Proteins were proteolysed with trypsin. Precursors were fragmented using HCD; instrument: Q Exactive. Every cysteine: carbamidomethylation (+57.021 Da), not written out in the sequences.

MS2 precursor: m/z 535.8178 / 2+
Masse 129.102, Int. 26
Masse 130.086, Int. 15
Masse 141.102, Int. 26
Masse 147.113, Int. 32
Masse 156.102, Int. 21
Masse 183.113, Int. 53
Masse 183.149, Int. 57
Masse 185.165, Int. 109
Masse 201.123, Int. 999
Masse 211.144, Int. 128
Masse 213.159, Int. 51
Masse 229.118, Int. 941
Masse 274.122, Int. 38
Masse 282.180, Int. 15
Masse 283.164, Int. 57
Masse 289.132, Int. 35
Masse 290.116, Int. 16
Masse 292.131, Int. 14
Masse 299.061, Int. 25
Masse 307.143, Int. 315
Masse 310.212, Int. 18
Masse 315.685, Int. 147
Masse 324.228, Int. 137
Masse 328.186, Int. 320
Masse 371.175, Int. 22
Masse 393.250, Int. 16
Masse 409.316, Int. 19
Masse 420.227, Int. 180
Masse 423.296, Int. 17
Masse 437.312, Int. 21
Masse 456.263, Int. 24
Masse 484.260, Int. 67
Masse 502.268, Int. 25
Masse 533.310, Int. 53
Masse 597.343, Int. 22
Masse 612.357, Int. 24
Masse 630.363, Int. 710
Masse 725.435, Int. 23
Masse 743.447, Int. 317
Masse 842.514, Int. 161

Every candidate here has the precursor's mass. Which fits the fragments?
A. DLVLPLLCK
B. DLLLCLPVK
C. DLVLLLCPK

A: DLVLPLLCK. In terms of matched b and y ions, the counts are 10 for A, 3 for B and 7 for C.

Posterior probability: 99%
Interpreted peaks: a2 201.12; b2 229.12; y5 630.36; b3 328.19; y6 743.45; y2 307.14; y3 420.23; y7 842.51; y5 2+ 315.69; LPL internal 324.23; LP internal 211.14; LV-CO internal 185.17; PLLC internal 484.26; LP-CO internal 183.15; y4 533.31; LV internal 213.16; LC internal 274.12; y2-H2O 289.13; y1 147.11; y1-H2O 129.10; LPLL internal 437.31; VLP internal 310.21; LVLP internal 423.30; y2-NH3 290.12; y1-NH3 130.09